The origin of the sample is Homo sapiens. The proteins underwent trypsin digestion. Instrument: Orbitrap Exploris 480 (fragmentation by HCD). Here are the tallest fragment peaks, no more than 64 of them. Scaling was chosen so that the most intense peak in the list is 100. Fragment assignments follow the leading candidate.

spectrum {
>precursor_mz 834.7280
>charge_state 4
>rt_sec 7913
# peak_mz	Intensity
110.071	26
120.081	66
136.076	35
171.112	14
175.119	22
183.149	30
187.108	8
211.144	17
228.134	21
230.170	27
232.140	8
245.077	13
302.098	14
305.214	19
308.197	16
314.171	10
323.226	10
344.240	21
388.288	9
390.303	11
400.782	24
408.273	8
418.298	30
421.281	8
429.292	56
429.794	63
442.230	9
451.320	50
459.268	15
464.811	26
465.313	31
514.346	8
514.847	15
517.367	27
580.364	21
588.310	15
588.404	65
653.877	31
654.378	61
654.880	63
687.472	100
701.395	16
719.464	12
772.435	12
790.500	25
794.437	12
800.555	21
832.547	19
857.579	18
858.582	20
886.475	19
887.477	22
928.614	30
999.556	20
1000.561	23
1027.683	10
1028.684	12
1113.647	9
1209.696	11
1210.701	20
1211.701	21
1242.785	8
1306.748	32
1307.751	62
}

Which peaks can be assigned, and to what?
175.119 [y1+], 232.140 [y2+], 459.268 [y4+], 588.310 [y5+], 701.395 [y6+], 772.435 [y7+], 886.475 [y8+], 999.556 [y9+], 1209.696 [y11+], 1306.748 [y12+], 653.877 [y12++], 418.298 [b1+], 517.367 [b2+], 588.404 [b3+], 687.472 [b4+], 800.555 [b5+], 857.579 [b6+], 928.614 [b7+], 1027.683 [b8+], 390.303 [a1+], 228.134 [internal GAV], 302.098 [internal DEG], 308.197 [internal LPP], 314.171 [internal VVD], 421.281 [internal LPPI], 442.230 [internal VDVQ], 120.081 [immonium F], 305.214 [cleaved tag], 858.582 [b6+ 13C], 1000.561 [y9+ 13C], 1028.684 [b8+ 13C]

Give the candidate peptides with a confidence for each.
1. [+304.2071]-IVAVIGAVVDVQFDEGLPPILNALEVQGR - 0.99

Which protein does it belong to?
ATP synthase F(1) complex subunit beta, mitochondrial (ATP5F1B, P06576), residues 63 to 91.